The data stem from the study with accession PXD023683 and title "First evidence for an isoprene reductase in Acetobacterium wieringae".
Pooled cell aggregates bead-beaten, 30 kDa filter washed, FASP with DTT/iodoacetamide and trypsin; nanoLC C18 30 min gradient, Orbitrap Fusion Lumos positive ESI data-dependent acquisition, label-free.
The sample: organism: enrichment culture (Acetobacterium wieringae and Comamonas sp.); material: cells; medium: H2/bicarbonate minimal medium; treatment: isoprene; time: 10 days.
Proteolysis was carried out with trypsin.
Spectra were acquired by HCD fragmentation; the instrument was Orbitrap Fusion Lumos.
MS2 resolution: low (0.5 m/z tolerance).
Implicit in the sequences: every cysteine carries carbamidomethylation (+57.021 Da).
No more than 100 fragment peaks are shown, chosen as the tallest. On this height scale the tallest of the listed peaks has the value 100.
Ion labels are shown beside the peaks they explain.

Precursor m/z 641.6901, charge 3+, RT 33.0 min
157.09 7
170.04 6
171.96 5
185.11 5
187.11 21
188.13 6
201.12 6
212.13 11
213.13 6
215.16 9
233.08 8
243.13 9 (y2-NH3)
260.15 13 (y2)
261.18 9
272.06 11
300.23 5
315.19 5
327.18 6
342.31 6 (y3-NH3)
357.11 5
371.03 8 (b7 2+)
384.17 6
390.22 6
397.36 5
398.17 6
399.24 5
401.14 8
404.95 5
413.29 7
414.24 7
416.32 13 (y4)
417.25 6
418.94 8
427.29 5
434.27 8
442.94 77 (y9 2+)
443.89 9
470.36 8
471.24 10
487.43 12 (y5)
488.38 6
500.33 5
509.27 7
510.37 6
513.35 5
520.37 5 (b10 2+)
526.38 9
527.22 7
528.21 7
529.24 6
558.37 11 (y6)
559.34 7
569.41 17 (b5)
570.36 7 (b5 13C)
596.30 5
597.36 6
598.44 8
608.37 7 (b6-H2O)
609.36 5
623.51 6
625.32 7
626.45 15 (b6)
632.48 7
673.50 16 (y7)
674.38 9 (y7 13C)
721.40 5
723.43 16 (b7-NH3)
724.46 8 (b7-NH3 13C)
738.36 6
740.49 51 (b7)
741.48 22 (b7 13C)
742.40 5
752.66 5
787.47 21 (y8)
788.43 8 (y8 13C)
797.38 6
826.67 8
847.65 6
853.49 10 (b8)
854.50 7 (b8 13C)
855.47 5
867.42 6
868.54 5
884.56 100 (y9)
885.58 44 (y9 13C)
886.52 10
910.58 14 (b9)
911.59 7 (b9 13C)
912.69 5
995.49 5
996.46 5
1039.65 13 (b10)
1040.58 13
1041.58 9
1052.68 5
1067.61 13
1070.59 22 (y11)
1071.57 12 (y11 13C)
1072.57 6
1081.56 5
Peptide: KVELVGNIGEPNDAAGVLK - firm, 99%
Modifications: none; Formula: C84H143N23O28; Precursor error: +0.6 ppm; Matched intensity: 55%; Residues the ladder does not order: K1-V5, G16-V17, L18-K19